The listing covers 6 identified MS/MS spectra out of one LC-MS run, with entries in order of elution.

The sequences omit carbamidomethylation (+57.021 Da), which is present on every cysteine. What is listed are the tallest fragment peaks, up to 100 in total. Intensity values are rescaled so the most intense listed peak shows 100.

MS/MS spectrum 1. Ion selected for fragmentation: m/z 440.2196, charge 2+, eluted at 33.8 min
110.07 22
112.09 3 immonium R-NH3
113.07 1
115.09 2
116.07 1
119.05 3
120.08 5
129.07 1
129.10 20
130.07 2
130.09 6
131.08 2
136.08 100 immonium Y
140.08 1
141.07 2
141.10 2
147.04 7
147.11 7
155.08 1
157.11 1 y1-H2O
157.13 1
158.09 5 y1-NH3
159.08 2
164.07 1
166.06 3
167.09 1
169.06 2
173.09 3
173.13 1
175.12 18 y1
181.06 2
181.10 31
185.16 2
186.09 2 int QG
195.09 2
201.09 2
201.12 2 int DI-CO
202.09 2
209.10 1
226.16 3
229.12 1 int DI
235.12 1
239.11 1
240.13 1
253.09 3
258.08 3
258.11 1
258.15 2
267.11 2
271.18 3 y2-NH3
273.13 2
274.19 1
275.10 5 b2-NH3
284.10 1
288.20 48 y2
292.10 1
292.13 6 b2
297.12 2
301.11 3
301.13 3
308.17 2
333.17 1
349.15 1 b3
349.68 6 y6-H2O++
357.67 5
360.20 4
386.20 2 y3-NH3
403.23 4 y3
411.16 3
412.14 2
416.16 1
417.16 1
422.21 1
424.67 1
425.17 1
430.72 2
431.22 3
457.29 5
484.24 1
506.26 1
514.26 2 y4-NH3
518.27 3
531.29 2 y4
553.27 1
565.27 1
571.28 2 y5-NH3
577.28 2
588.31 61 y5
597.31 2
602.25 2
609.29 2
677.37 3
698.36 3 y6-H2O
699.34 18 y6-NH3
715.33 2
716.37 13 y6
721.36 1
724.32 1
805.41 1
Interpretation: YQGQDIR
Estimated probability: 99%
Modifications: none
Intensity explained: 57%

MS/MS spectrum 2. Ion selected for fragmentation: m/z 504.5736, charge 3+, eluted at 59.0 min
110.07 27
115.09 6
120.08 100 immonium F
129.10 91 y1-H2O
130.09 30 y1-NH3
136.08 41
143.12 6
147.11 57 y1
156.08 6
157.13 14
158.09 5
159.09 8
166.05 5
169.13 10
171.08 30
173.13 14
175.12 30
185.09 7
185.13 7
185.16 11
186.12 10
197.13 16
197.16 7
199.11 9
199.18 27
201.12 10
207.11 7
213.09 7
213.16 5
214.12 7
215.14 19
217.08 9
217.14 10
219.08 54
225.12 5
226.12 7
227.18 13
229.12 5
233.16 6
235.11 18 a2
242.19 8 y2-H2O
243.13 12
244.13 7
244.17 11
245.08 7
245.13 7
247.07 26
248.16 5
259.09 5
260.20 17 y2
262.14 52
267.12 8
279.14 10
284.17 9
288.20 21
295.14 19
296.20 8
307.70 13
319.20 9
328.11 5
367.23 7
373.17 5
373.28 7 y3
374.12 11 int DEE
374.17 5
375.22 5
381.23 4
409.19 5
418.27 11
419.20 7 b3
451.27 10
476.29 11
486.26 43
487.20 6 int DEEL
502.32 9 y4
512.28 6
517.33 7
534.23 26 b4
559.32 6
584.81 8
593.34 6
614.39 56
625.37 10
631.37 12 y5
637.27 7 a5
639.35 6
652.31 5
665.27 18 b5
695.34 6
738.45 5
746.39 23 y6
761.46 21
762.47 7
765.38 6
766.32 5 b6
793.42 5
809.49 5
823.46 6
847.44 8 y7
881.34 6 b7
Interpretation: DFRDMTDEELLK
Estimated probability: 99%
Modifications: none
Intensity explained: 33%
Looks chimeric with: DMFPVVATK (2+), giving b2 247.07, y2 248.16, y3 319.20, y4 418.27, y5 517.33, y6 614.39, y7 761.46

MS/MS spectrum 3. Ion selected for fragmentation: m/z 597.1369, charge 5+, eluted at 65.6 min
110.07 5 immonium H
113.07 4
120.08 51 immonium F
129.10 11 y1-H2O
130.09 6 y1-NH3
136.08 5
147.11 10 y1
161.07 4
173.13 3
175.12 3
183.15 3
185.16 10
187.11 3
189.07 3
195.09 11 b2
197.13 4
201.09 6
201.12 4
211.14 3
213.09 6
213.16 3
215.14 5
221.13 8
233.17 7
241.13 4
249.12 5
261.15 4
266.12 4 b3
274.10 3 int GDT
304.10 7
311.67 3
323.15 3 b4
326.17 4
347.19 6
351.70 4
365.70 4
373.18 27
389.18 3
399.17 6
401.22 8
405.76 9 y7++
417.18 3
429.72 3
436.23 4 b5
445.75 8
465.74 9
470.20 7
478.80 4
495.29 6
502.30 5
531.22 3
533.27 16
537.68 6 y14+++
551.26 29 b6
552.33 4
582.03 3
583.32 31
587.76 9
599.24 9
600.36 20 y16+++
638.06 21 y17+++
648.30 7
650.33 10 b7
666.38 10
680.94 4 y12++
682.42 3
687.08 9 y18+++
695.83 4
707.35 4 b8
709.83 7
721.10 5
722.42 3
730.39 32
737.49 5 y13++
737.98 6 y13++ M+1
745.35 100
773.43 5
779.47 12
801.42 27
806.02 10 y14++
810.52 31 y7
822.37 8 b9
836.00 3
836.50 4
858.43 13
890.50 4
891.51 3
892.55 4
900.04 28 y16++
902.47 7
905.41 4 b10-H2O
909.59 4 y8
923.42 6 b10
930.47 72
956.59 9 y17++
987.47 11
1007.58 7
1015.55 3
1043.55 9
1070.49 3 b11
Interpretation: GHAGIDVGDTFIGMHLRPVVVPIRPSIK
Estimated probability: 99%
Modifications: none
Intensity explained: 34%

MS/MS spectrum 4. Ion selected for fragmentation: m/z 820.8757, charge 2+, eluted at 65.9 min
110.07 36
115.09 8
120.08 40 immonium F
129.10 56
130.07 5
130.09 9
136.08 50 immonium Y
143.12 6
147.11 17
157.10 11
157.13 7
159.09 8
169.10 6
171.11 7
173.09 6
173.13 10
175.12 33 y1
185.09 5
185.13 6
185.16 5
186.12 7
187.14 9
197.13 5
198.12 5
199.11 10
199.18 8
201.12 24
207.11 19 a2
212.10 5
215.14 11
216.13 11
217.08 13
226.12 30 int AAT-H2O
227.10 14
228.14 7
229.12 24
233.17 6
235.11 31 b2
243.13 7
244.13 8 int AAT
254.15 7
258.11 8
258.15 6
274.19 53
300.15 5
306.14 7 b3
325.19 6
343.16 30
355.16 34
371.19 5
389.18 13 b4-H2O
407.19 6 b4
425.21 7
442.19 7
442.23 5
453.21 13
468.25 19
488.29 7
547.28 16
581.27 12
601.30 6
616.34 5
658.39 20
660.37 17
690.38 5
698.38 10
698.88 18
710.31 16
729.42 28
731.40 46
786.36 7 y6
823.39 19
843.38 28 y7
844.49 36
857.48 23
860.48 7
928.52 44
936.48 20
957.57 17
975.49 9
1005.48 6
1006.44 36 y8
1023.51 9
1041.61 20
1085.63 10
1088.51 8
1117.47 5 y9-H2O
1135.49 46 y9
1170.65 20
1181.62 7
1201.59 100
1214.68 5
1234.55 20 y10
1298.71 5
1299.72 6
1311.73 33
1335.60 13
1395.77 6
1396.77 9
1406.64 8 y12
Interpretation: YAATVEYGGFEFMR
Estimated probability: 99%
Modifications: none
Intensity explained: 24%

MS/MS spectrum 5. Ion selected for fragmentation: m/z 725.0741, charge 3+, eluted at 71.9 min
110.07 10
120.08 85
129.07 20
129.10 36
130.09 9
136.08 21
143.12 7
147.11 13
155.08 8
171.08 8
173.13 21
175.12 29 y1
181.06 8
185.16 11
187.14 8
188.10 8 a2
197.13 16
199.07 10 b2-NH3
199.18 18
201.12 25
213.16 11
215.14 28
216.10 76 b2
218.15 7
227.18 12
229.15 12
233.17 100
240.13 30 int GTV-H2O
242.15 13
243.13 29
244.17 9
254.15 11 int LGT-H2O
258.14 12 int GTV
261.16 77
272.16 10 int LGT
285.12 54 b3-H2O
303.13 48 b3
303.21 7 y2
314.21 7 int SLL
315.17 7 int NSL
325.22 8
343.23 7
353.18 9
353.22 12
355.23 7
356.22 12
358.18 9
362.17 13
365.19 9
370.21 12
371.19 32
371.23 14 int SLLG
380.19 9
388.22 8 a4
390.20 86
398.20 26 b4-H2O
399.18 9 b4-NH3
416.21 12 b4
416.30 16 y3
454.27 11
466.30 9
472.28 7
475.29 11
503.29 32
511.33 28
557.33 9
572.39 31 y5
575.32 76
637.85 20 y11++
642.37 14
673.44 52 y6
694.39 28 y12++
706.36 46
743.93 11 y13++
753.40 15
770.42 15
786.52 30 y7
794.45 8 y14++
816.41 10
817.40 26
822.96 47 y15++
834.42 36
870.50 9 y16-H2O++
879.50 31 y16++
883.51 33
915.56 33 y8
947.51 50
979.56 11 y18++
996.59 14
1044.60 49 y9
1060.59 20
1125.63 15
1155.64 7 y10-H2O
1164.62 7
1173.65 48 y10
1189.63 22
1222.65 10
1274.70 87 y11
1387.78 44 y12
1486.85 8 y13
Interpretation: TNSLLGTVLTEEEITGVLKR
Estimated probability: 99%
Modifications: none
Intensity explained: 41%
Looks chimeric with: FLEIIQMPLM[Oxidation]AK (2+), giving y1 147.11, y2 218.15, b2 261.16, y3 365.19, b3 390.20, b4 503.29, y5 575.32, y6 706.36, y7 834.42, y8 947.51, y9 1060.59, y10 1189.63

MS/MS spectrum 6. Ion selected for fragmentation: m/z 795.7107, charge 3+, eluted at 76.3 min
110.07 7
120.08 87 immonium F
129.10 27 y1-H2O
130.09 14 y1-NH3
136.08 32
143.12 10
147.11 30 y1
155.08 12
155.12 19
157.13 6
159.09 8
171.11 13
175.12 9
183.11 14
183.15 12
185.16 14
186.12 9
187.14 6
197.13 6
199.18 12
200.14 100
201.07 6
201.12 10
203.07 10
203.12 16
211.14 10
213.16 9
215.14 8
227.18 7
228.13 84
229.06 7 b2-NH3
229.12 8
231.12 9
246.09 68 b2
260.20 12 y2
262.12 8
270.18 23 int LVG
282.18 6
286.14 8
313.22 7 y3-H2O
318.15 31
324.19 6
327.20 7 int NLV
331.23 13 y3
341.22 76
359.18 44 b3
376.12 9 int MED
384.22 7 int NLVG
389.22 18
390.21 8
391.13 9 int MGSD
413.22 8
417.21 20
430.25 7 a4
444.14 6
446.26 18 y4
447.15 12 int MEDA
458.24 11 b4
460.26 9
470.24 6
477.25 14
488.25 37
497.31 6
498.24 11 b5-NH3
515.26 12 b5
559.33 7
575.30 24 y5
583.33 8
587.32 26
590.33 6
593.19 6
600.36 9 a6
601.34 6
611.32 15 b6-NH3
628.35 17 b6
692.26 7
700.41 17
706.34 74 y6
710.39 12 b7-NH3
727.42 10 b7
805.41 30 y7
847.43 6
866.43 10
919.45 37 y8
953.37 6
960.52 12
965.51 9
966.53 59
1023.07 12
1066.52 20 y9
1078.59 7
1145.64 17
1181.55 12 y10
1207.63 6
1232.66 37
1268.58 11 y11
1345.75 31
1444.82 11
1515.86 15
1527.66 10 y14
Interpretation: MNLVGIVMGSDSDFNVMEDAIK
Estimated probability: 99%
Modifications: none
Intensity explained: 41%
Looks chimeric with: NLIIPGYVAVISGKLQEISGWK (3+), giving b2 228.13, b3 341.22, y3 390.21, y4 477.25, y5 590.33, y7 847.43, y8 960.52, y10 1145.64, y11 1232.66, y12 1345.75, y13 1444.82, y14 1515.86

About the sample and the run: Proteins were cut into peptides with trypsin. Instrument: Orbitrap Exploris 480 (fragmentation by HCD).